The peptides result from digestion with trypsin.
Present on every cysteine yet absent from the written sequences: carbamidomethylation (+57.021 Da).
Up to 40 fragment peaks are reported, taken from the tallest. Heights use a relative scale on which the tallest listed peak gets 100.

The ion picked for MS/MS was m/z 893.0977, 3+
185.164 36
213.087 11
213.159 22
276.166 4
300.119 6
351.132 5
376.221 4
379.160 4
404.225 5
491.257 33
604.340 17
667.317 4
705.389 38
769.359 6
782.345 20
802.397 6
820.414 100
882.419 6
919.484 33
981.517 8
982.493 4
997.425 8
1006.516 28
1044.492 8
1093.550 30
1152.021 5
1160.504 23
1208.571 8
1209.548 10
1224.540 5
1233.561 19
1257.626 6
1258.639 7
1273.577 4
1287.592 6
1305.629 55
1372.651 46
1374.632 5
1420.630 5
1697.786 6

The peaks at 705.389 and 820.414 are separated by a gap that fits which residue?
The distance between the peaks is 115.025, which fits the residue mass of aspartate (D), 115.027.

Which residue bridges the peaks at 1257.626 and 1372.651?
The two peaks differ by 115.025; this matches aspartate (D), residue mass 115.027.

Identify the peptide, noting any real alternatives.
  VLYSQPHGVFEDPDSSVDTLSQTR: 0.99

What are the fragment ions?
y2	276.166
y3	404.225
y4	491.257
y5	604.340
y6	705.389
y7	820.414
y8	919.484
y9	1006.516
y10	1093.550
y11	1208.571
y12	1305.629
b2	213.159
b3	376.221
b9	981.517
b11	1257.626
b12	1372.651
y7-H2O	802.397
y22-NH3++	1224.540
a2	185.164
int. DP	213.087
int. PDS	300.119
int. YSQ	379.160
int. PHGVFE	667.317
b11 13C	1258.639

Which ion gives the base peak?
For m/z 820.414, the assignment is y7: the last 7 residues (DTLSQTR), charge 1+.

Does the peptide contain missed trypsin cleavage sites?
None were missed.

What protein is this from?
IMP-specific 5'-nucleotidase 1 (SMACR_05391, A0A8S8ZNF0), residues 32 to 55.